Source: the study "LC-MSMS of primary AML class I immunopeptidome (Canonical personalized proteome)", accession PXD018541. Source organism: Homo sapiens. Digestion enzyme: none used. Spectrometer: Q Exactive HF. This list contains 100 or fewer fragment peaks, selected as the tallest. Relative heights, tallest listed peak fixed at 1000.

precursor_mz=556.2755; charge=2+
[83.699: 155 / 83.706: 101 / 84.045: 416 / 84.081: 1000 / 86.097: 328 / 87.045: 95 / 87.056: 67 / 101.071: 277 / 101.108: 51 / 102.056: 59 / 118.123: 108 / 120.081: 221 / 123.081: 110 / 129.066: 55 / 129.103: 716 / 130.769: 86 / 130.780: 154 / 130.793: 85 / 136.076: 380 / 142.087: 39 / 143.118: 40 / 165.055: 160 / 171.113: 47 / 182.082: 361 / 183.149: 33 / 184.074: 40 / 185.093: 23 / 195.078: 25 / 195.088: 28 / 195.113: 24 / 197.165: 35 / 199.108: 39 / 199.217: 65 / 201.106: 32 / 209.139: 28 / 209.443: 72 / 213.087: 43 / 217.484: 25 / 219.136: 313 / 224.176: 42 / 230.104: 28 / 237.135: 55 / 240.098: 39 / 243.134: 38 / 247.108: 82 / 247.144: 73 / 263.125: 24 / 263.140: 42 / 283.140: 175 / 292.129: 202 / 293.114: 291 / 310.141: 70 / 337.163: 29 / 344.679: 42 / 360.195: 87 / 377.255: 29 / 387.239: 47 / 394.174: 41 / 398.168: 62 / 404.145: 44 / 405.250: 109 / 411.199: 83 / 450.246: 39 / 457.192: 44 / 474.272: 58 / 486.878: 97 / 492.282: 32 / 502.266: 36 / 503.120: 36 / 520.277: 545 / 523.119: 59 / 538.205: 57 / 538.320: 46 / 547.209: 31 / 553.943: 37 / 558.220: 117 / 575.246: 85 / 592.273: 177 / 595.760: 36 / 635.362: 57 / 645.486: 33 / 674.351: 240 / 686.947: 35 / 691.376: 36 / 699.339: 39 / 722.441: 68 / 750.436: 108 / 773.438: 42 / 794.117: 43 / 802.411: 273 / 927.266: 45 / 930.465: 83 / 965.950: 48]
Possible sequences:
1) KLYDPGQQY: very high
Elemental formula: C51H74N12O16
Calculated monoisotopic mass: 1110.5346 Da
Precursor error: +1.7 ppm
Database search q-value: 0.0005
From protein: Rho GTPase-activating protein 45 (ARHGAP45, Q92619)
Species: Homo sapiens
Precursor neutral mass: 1110.536 Da
Residues the ladder does not order: K1-Y3, P5-G6
What each peak is:
immonium K-NH3: 84.08
b4: 520.28
immonium Q-NH3: 84.05
immonium Y: 136.08
y1: 182.08
immonium L/I: 86.10
y2-NH3: 293.11
immonium Q: 101.07
b7: 802.41
b6: 674.35
y2-H2O: 292.13
y5: 592.27
PGQ internal: 283.14
b3: 405.25
y5-NH3: 575.25
PGQQ internal: 411.20
b8: 930.47
y2: 310.14
DPGQ internal: 398.17
a1: 101.11
b3-H2O: 387.24
b2-H2O: 224.18
b4-H2O: 502.27
a4: 492.28
a3: 377.26